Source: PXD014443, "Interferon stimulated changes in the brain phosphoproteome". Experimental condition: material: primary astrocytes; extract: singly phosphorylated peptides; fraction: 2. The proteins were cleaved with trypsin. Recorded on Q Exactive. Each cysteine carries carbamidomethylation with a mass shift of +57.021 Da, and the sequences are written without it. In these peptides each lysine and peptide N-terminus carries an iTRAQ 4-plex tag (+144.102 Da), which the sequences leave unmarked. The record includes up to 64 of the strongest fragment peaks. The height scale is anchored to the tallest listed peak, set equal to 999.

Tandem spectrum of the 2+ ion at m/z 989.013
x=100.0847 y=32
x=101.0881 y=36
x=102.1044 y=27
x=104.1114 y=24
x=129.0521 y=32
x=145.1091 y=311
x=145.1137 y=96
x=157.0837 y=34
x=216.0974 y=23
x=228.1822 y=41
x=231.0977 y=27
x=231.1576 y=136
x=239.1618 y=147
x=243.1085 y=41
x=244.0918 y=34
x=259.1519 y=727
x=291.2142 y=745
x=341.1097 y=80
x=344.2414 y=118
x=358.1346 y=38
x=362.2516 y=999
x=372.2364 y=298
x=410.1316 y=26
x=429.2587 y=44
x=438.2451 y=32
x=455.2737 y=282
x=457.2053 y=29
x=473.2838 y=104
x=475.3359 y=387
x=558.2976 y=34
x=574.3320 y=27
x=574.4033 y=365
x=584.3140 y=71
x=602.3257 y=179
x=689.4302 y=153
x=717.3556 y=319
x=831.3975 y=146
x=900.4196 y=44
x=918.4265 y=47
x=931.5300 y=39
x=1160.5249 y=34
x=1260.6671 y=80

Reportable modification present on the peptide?
No, none to report.

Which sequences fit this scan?
  NLTEDNSQNQDVIAK (prob. 0.99)

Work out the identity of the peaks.
145.1091 = whole tag, 216.0974 = internal-SQ, 231.0977 = internal-TE, 231.1576 = a1, 243.1085 = internal-QN, 244.0918 = internal-QD, 259.1519 = b1, 291.2142 = y1, 344.2414 = a2, 358.1346 = internal-NQD, 362.2516 = y2, 372.2364 = b2, 455.2737 = b3-H2O, 457.2053 = internal-NQDV, 473.2838 = b3, 475.3359 = y3, 574.3320 = a4, 574.4033 = y4, 584.3140 = b4-H2O, 602.3257 = b4, 689.4302 = y5, 717.3556 = b5, 831.3975 = b6, 900.4196 = b7-H2O, 918.4265 = b7, 931.5300 = y7, 1160.5249 = b9, 1260.6671 = y10

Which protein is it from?
Ataxin-10 (Atxn10, P28658), residues 424 to 438.

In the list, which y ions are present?
y1, y2, y3, y4, y5, y7 and y10.

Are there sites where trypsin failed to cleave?
No site was missed.